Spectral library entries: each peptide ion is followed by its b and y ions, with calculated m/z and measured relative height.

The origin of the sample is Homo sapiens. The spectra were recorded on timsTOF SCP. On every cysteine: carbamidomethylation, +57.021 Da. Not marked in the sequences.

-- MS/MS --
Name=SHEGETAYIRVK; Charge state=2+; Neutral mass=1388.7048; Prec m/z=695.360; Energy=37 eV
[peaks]
- 354.141;59 <b3>
- 411.162;73 <b4>
- 540.205;100 <b5>
- 678.430;45 <y5>
- 749.467;22 <y6>
- 850.515;43 <y7>
- 875.353;39 <b8>
- 979.557;39 <y8>
- 988.437;6 <b9>
- 1036.579;43 <y9>
- 1165.621;47 <y10>

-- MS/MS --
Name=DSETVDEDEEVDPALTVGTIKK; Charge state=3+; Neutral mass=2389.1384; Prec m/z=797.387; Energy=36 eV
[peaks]
- 275.208;47 <y2>
- 332.109;58 <b3>
- 433.157;52 <b4>
- 489.340;39 <y4>
- 514.329;100 <y10(2+)>
- 532.225;11 <b5>
- 546.361;27 <y5>
- 621.377;48 <y12(2+)>
- 645.429;36 <y6>
- 685.898;64 <y13(2+)>
- 746.477;28 <y7>
- 750.419;70 <y14(2+)>
- 776.294;46 <b7>
- 807.933;75 <y15(2+)>
- 859.561;24 <y8>
- 872.454;70 <y16(2+)>
- 929.968;70 <y17(2+)>
- 930.598;28 <y9>
- 979.502;25 <y18(2+)>
- 1027.651;33 <y10>
- 1030.026;71 <y19(2+)>
- 1094.547;43 <y20(2+)>
- 1142.678;54 <y11>
- 1149.407;41 <b10>
- 1370.789;31 <y13>

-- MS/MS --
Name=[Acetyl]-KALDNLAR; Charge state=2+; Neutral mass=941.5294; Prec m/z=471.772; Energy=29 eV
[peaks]
- 242.150;20 <b2>
- 359.240;21 <y3>
- 470.261;14 <b4>
- 473.283;36 <y4>
- 588.310;76 <y5>
- 701.394;100 <y6>

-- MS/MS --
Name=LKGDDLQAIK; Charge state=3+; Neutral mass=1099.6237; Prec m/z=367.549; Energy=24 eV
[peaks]
- 260.197;56 <y2>
- 331.234;40 <y3>
- 414.235;70 <b4>
- 459.293;39 <y4>
- 494.277;100 <y9(2+)>
- 529.262;24 <b5>
- 687.404;66 <y6>

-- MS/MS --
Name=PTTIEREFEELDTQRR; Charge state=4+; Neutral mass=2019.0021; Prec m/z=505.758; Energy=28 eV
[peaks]
- 280.667;100 <y4(2+)>
- 394.722;78 <y6(2+)>
- 459.244;84 <y7(2+)>
- 552.272;87 <b9(2+)>
- 661.820;5 <y10(2+)>
- 675.353;45 <y5>
- 827.426;5 <b7>
- 911.458;5 <y14(2+)>
- 1689.797;5 <b14>

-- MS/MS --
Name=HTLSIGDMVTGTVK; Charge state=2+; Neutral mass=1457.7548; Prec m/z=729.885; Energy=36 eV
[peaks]
- 239.114;74 <b2>
- 246.181;80 <y2>
- 347.229;54 <y3>
- 404.250;65 <y4>
- 439.230;80 <b4>
- 505.298;70 <y5>
- 552.314;24 <b5>
- 724.362;68 <b7>
- 735.407;15 <y7>
- 850.434;33 <y8>
- 855.403;39 <b8>
- 907.455;58 <y9>
- 954.471;37 <b9>
- 1020.539;7 <y10>
- 1107.571;43 <y11>
- 1112.541;35 <b11>
- 1220.656;100 <y12>
- 1312.657;52 <b13>
- 1321.703;51 <y13>

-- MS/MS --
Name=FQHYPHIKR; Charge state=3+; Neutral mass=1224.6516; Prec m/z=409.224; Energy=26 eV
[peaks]
- 277.182;78 <y4(2+)>
- 303.214;35 <y2>
- 325.708;70 <y5(2+)>
- 407.240;100 <y6(2+)>
- 413.193;48 <b3>
- 416.298;35 <y3>
- 475.770;56 <y7(2+)>
- 553.357;62 <y4>
- 576.257;28 <b4>
- 650.410;89 <y5>
- 673.309;56 <b5>
- 810.368;22 <b6>
- 813.473;39 <y6>

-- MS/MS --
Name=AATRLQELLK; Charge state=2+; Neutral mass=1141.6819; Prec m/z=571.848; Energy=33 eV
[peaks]
- 260.197;47 <y2>
- 373.281;77 <y3>
- 400.230;44 <b4>
- 513.314;87 <b5>
- 641.373;55 <b6>
- 770.416;49 <b7>
- 883.500;100 <b8>
- 996.584;38 <b9>

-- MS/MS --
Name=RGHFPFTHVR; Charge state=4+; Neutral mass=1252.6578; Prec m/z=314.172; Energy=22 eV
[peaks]
- 274.187;49 <y2>
- 351.189;73 <b3>
- 378.711;74 <y6(2+)>
- 411.246;100 <y3>
- 498.257;45 <b4>
- 512.294;84 <y4>
- 659.362;67 <y5>

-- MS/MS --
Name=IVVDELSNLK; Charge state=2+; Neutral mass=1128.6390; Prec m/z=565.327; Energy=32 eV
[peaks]
- 213.160;25 <b2>
- 312.228;27 <b3>
- 374.240;26 <y3>
- 461.272;100 <y4>
- 556.298;33 <b5>
- 574.356;34 <y5>
- 703.398;38 <y6>
- 756.414;22 <b7>
- 818.425;45 <y7>
- 870.457;34 <b8>
- 917.494;41 <y8>
- 1016.562;22 <y9>